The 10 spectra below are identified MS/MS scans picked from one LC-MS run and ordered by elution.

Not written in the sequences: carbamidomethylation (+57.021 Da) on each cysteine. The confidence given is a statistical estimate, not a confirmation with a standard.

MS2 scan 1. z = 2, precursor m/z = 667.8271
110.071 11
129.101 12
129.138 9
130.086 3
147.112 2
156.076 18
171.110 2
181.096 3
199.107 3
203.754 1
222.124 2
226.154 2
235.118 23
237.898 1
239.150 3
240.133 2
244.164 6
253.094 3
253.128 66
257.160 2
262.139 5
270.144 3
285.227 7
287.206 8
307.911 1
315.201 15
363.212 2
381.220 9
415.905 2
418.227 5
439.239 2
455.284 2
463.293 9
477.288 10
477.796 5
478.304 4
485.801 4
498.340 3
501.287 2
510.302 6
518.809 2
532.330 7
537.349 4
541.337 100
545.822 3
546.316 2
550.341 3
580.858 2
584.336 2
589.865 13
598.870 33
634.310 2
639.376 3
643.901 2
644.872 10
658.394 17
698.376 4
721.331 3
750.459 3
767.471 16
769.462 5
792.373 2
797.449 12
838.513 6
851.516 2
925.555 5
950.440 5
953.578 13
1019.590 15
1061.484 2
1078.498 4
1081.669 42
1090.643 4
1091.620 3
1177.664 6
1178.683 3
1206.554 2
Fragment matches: 147.112 -> y(1) +K | 262.139 -> y(2) +D | 418.227 -> y(4) +GV | 721.331 -> y(7) +STD | 792.373 -> y(8) +A | 950.440 -> y(10) +AS | 1078.498 -> y(11) +Q | 1206.554 -> y(12) +Q | 257.160 -> b(2) +KQ | 129.101 -> y(1)-18 | 130.086 -> y(1)-17 | 239.150 -> b(2)-18 | 240.133 -> b(2)-17
Top candidate: KQQASASTDGVDK
Assignment confidence: 90%
Other possibilities: none in contention
Formula: C53H91N17O23
Precursor mass error: -5.8 ppm
Intensity explained: 7%
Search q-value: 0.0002

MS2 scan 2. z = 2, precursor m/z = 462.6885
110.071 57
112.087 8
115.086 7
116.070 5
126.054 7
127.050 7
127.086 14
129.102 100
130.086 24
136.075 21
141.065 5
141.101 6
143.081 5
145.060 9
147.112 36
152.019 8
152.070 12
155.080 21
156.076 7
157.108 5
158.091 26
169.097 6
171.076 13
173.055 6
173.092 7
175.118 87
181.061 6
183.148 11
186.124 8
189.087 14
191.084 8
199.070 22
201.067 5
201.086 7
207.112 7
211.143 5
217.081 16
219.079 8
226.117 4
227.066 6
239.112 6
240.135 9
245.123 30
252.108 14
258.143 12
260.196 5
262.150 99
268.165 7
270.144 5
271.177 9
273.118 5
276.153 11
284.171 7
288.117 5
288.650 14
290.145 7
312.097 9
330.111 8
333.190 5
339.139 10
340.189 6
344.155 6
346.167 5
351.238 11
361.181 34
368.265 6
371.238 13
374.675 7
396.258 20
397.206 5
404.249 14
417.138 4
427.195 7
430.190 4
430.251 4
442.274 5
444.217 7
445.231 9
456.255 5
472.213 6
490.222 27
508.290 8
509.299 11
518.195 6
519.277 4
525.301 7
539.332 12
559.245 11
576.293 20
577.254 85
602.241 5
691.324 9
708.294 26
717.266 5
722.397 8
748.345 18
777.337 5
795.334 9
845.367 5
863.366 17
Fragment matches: 175.118 -> y(1) +R | 290.145 -> y(2) +D | 361.181 -> y(3) +A | 490.222 -> y(4) +E | 577.254 -> y(5) +S | 708.294 -> y(6) +M | 217.081 -> b(2) +ES | 157.108 -> y(1)-18 | 158.091 -> y(1)-17 | 273.118 -> y(2)-17 | 344.155 -> y(3)-17 | 472.213 -> y(4)-18 | 559.245 -> y(5)-18 | 199.070 -> b(2)-18 | 330.111 -> b(3)-18 | 417.138 -> b(4)-18 | 189.087 -> a(2) | 288.117 -> internal SEA | 112.087 -> imm(R-17)
Top candidate: ESMSEADR
Assignment confidence: 99%
Other possibilities: none in contention
Formula: C34H57N11O17S
Precursor mass error: -3.3 ppm
Intensity explained: 29%
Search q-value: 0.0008

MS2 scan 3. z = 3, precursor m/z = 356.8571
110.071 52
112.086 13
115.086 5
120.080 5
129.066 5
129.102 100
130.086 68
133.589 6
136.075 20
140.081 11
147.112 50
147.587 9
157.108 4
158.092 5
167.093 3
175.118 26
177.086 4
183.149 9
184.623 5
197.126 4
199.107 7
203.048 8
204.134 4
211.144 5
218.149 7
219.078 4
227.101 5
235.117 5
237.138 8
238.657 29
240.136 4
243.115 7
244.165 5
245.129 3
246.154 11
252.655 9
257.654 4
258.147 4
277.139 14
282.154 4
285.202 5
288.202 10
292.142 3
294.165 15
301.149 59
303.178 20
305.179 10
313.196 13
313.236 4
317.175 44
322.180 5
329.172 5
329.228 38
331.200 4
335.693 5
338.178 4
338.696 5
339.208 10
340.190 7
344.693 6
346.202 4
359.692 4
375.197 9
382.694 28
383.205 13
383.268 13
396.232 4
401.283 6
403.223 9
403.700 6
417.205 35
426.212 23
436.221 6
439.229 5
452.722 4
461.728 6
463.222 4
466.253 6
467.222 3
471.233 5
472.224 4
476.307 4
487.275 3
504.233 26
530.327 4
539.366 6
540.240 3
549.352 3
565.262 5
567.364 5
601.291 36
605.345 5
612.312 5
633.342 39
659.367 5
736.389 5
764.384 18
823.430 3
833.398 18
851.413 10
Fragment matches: 147.112 -> y(1) +K | 218.149 -> y(2) +A | 305.179 -> y(3) +S | 436.221 -> y(4) +M | 565.262 -> y(5) +E | 466.253 -> y(8)^2 +RPL | 294.165 -> b(2) +HR | 147.587 -> b(2)^2 | 252.655 -> b(4)^2 +PL | 633.342 -> b(5) +E | 317.175 -> b(5)^2 | 764.384 -> b(6) +M | 382.694 -> b(6)^2 | 851.413 -> b(7) +S | 426.212 -> b(7)^2 | 461.728 -> b(8)^2 +A | 129.102 -> y(1)-18 | 130.086 -> y(1)-17 | 277.139 -> b(2)-17 | 487.275 -> b(4)-17 | 833.398 -> b(7)-18 | 417.205 -> b(7)-18^2 | 452.722 -> b(8)-18^2 | 605.345 -> a(5) | 736.389 -> a(6) | 110.071 -> imm(H) | 112.086 -> imm(R-17)
Top candidate: HRPLEMSAK
Assignment confidence: 99%
Other possibilities: none in contention
Formula: C45H77N15O13S
Precursor mass error: -4.8 ppm
Intensity explained: 50%
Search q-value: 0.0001

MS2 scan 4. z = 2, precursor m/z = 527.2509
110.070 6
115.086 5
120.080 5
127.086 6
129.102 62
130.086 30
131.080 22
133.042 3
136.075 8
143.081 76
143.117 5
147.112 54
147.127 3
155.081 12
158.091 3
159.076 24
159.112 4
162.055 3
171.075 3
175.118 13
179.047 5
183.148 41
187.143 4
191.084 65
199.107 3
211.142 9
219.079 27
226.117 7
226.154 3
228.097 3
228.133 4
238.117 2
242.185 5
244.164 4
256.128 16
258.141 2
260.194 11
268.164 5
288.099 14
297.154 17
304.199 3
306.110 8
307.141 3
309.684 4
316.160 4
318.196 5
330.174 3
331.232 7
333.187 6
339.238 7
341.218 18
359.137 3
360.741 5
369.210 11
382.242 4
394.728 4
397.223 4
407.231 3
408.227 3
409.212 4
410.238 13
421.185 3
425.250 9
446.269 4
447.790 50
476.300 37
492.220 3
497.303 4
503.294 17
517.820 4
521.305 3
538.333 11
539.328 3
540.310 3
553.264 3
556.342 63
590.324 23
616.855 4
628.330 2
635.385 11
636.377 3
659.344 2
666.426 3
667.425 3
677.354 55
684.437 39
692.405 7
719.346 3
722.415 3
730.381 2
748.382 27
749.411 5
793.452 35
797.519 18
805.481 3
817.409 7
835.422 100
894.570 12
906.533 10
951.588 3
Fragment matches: 175.118 -> y(1) +R | 333.187 -> y(3) +SA | 446.269 -> y(4) +L | 503.294 -> y(5) +G | 590.324 -> y(6) +S | 677.354 -> y(7) +S | 835.422 -> y(9) +SA | 219.079 -> b(2) +SM | 306.110 -> b(3) +S | 158.091 -> y(1)-17 | 316.160 -> y(3)-17 | 659.344 -> y(7)-18 | 330.174 -> y(7)-18^2 | 730.381 -> y(8)-18 | 817.409 -> y(9)-18 | 409.212 -> y(9)-18^2 | 288.099 -> b(3)-18 | 359.137 -> b(4)-18 | 191.084 -> a(2)
Top candidate: SMSASSGLSAR
Assignment confidence: 99%
Other possibilities: none in contention
Formula: C40H72N14O17S
Precursor mass error: -4.6 ppm
Intensity explained: 27%
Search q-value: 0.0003
Probably co-isolated: TGPIKPQAIK, 2+, precursor 526.82. Ions: 147.112 -> y(1) | 159.076 -> b(2) | 256.128 -> b(3) | 260.194 -> y(2) | 331.232 -> y(3) | 369.210 -> b(4) | 497.303 -> b(5) | 556.342 -> y(5) | 684.437 -> y(6) | 722.415 -> b(7) | 793.452 -> b(8) | 797.519 -> y(7) | 894.570 -> y(8) | 906.533 -> b(9) | 951.588 -> y(9)

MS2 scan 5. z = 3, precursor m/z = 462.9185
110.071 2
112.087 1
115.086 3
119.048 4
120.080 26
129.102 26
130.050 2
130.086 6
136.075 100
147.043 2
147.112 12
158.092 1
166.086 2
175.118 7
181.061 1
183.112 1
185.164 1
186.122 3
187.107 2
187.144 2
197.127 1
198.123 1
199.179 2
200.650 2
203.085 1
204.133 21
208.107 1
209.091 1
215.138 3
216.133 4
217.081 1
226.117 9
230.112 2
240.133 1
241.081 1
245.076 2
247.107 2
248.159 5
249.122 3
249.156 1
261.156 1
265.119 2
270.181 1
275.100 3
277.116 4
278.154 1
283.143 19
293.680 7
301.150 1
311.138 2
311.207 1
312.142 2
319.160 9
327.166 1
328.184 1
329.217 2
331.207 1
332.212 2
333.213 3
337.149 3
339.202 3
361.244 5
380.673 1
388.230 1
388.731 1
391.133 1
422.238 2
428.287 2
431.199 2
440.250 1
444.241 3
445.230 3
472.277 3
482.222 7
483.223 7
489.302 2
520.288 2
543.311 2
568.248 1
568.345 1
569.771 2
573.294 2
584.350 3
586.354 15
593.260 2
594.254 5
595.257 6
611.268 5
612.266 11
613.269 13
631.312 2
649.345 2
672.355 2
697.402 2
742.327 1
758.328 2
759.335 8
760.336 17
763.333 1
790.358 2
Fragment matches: 147.112 -> y(1) +K | 248.159 -> y(2) +T | 361.244 -> y(3) +L | 489.302 -> y(4) +Q | 586.354 -> y(5) +P | 293.680 -> y(5)^2 | 216.133 -> b(2) +SK | 329.217 -> b(3) +L | 428.287 -> b(4) +V | 543.311 -> b(5) +D | 672.355 -> b(6) +E | 129.102 -> y(1)-18 | 130.086 -> y(1)-17 | 472.277 -> y(4)-17 | 568.345 -> y(5)-18 | 198.123 -> b(2)-18 | 311.207 -> b(3)-18
Top candidate: SKLVDEEPQLTK
Assignment confidence: 90%
Other possibilities: none in contention
Formula: C60H103N15O22
Precursor mass error: -4.7 ppm
Intensity explained: 20%
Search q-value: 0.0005

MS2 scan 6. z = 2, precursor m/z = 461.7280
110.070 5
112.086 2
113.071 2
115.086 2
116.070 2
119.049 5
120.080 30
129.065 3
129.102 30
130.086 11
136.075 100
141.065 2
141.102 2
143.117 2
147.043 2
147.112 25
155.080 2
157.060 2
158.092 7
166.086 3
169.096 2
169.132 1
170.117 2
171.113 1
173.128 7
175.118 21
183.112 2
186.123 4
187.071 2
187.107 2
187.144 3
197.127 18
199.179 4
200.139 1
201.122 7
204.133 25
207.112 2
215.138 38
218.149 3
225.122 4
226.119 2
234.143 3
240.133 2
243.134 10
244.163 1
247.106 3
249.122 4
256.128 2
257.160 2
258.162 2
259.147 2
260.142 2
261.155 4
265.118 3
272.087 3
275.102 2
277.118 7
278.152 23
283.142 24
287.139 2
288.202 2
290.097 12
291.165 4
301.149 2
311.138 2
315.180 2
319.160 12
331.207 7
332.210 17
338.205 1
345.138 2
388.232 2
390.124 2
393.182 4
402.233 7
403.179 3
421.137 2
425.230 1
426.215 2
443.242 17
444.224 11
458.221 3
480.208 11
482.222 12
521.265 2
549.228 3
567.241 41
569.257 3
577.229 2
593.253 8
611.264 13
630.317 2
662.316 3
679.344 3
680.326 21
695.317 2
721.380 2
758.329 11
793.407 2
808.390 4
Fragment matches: 147.112 -> y(1) +K | 278.152 -> y(2) +M | 393.182 -> y(3) +D | 480.208 -> y(4) +S | 567.241 -> y(5) +S | 680.326 -> y(6) +L | 793.407 -> y(7) +L | 243.134 -> b(2) +EL | 443.242 -> b(4) +LS | 129.102 -> y(1)-18 | 130.086 -> y(1)-17 | 260.142 -> y(2)-18 | 549.228 -> y(5)-18 | 662.316 -> y(6)-18 | 225.122 -> b(2)-18 | 338.205 -> b(3)-18 | 758.329 -> b(7)-18 | 215.138 -> a(2) | 272.087 -> internal SSD-18 | 290.097 -> internal SSD | 403.179 -> internal LSSD | 421.137 -> internal SSDM
Top candidate: ELLSSDMK
Assignment confidence: 99%
Other possibilities: none in contention
Formula: C38H67N9O15S
Precursor mass error: -6.8 ppm
Intensity explained: 37%
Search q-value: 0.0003

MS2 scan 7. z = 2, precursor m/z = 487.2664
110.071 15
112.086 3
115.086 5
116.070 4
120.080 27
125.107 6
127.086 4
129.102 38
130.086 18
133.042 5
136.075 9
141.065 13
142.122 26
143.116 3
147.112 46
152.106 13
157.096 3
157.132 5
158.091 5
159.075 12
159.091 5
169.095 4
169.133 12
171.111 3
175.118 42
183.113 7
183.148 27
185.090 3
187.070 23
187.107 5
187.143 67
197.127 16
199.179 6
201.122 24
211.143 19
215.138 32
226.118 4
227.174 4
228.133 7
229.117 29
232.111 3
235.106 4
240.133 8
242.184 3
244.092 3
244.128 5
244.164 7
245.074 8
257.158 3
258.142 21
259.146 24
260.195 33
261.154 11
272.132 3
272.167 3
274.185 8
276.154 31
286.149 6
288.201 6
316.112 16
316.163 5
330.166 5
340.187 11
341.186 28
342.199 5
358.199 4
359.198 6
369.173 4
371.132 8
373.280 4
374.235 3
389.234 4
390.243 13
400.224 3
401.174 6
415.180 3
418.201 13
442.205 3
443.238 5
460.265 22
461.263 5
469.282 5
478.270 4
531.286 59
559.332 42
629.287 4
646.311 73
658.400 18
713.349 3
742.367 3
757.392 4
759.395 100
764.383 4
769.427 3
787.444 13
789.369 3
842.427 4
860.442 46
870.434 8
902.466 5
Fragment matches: 175.118 -> y(1) +R | 418.201 -> y(3) +NE | 531.286 -> y(4) +I | 646.311 -> y(5) +D | 759.395 -> y(6) +L | 860.442 -> y(7) +T | 215.138 -> b(2) +LT | 158.091 -> y(1)-17 | 286.149 -> y(2)-18 | 401.174 -> y(3)-17 | 629.287 -> y(5)-17 | 742.367 -> y(6)-17 | 842.427 -> y(7)-18 | 197.127 -> b(2)-18 | 187.143 -> a(2) | 330.166 -> internal TLD | 342.199 -> internal LDI | 112.086 -> imm(R-17)
Top candidate: LTLDINER
Assignment confidence: 99%
Other possibilities: none in contention
Formula: C41H72N12O15
Precursor mass error: -5.9 ppm
Intensity explained: 36%
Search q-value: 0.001

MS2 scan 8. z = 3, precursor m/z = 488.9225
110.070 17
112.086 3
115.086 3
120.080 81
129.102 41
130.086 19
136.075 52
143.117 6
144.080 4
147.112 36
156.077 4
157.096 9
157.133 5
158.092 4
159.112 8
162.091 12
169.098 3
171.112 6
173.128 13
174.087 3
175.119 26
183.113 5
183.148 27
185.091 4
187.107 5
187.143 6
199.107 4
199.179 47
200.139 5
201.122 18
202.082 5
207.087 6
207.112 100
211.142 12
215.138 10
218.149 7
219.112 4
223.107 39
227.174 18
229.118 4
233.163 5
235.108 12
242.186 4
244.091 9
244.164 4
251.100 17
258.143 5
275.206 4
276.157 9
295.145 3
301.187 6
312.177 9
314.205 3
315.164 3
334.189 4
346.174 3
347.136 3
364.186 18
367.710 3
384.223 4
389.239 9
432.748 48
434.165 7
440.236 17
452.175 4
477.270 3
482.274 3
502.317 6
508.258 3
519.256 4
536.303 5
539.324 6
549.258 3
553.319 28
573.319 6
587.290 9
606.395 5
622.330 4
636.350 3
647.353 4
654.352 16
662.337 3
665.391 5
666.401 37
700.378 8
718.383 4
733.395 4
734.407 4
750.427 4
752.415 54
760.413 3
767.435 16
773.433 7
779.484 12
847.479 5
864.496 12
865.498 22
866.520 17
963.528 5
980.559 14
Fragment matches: 175.119 -> y(1) +R | 312.177 -> y(2) +H | 440.236 -> y(3) +Q | 553.319 -> y(4) +L | 666.401 -> y(5) +L | 779.484 -> y(6) +L | 866.520 -> y(7) +S | 980.559 -> y(8) +N | 235.108 -> b(2) +SF | 158.092 -> y(1)-17 | 963.528 -> y(8)-17 | 482.274 -> y(8)-17^2 | 207.112 -> a(2) | 314.205 -> internal SLL | 315.164 -> internal NSL | 452.175 -> internal SYNS | 110.070 -> imm(H) | 112.086 -> imm(R-17) | 120.080 -> imm(F) | 136.075 -> imm(Y)
Top candidate: SFSYNSLLLQHR
Assignment confidence: 99%
Other possibilities: none in contention
Formula: C66H101N19O19
Precursor mass error: -4.4 ppm
Intensity explained: 36%
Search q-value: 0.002

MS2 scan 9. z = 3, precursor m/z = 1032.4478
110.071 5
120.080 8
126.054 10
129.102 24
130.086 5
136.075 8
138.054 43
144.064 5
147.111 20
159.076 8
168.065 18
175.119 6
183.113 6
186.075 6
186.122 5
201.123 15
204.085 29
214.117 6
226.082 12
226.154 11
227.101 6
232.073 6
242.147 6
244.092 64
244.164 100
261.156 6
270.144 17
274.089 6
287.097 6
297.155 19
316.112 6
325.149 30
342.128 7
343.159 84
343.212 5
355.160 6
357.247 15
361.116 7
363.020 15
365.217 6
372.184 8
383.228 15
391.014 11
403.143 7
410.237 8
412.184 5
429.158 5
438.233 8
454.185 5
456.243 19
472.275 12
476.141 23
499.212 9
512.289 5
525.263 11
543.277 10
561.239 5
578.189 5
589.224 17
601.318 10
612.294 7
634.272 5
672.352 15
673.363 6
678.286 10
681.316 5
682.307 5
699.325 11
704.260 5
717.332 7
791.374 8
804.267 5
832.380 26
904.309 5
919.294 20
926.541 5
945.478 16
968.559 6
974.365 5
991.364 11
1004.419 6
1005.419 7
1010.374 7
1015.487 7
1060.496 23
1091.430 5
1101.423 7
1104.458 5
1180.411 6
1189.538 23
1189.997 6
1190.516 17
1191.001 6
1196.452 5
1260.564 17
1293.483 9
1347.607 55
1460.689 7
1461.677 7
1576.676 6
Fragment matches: 147.111 -> y(1) +K | 244.164 -> y(2) +P | 357.247 -> y(3) +I | 472.275 -> y(4) +D | 601.318 -> y(5) +E | 672.352 -> y(6) +A | 832.380 -> y(7) +C | 945.478 -> y(8) +I | 1060.496 -> y(9) +D | 1189.538 -> y(10) +E | 1260.564 -> y(11) +A | 1347.607 -> y(12) +S | 1460.689 -> y(13) +I | 1189.997 -> y(22)^2 | 244.092 -> b(2) +EN | 343.159 -> b(3) +V | 456.243 -> b(4) +I | 543.277 -> b(5) +S | 717.332 -> b(7) +SS | 129.102 -> y(1)-18 | 130.086 -> y(1)-17 | 226.154 -> y(2)-18 | 226.082 -> b(2)-18 | 325.149 -> b(3)-18 | 438.233 -> b(4)-18 | 525.263 -> b(5)-18 | 612.294 -> b(6)-18 | 699.325 -> b(7)-18 | 159.076 -> internal SA | 183.113 -> internal IS-18 | 186.122 -> internal NV-28 | 201.123 -> internal IS | 214.117 -> internal NV | 227.101 -> internal PE | 232.073 -> internal CA | 287.097 -> internal GND | 316.112 -> internal AED | 342.128 -> internal PED | 361.116 -> internal CAE | 403.143 -> internal SAED | 429.158 -> internal SPED | 476.141 -> internal CAED
Top candidate: ENVISSSPEDSGM(+15.99)GNDISAEDICAEDIPK
Assignment confidence: 99%
Other possibilities: none in contention
Formula: C124H199N33O55S2
Precursor mass error: -0.5 ppm
Intensity explained: 59%
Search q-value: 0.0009

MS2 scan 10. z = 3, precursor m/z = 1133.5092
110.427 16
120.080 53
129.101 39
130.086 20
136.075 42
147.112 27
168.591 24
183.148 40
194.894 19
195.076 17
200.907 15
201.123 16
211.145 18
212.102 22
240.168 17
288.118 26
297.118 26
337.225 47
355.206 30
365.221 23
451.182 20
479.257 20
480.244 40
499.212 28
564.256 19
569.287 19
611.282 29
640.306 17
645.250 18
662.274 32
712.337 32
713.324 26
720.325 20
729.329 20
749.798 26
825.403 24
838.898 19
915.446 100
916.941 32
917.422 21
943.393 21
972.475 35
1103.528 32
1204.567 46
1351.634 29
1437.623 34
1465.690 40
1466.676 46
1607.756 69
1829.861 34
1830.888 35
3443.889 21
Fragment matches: 147.112 -> y(1) +K | 480.244 -> y(4) +FGE | 611.282 -> y(5) +M | 712.337 -> y(6) +T | 825.403 -> y(7) +L | 972.475 -> y(8) +F | 1103.528 -> y(9) +M | 1204.567 -> y(10) +T | 1351.634 -> y(11) +F | 1465.690 -> y(12) +N | 1829.861 -> y(16) | 915.446 -> y(16)^2 | 212.102 -> b(2) +NP | 499.212 -> b(5) +TDA | 662.274 -> b(6) +Y | 129.101 -> y(1)-18 | 130.086 -> y(1)-17 | 195.076 -> b(2)-17 | 645.250 -> b(6)-17 | 183.148 -> internal PI-28 | 211.145 -> internal PI | 288.118 -> internal TDA | 451.182 -> internal TDAY | 479.257 -> internal PGPIN | 120.080 -> imm(F) | 136.075 -> imm(Y)
Top candidate: NPTDAYLDAM(+15.99)M(+15.99)NEAPGPINFTMFLTMFGEK
Assignment confidence: 90%
Other possibilities: none in contention
Formula: C150H224N34O48S4
Precursor mass error: +1.3 ppm
Intensity explained: 56%
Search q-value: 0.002

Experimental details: The analysed material came from Homo sapiens. Sample details: strain: A549; material: cell lysate immunoprecipitate; genotype: FGFR3 overexpression; extract: anti-FLAG immunoprecipitation. Proteins were cut into peptides with trypsin. Precursors were fragmented using HCD; instrument: Orbitrap Exploris 480.